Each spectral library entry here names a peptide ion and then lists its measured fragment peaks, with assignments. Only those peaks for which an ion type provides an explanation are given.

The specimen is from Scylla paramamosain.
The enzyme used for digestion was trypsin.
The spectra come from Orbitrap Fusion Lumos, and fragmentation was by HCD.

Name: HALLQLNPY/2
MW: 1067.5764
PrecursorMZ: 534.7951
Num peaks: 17
101.071 10 Q immonium
110.071 43 H immonium
136.076 31 Y immonium
181.108 9 a_2
182.081 10 y_1
209.103 49 b_2
279.134 100 y_2
304.176 36 b_3-H2O
322.187 41 b_3
355.234 7 internal LLQ
407.277 7 a_4
435.271 36 b_4
545.321 5 b_5-H2O
563.328 37 b_5
648.419 6 a_6
676.414 12 b_6
790.456 7 b_7
Certainty: very high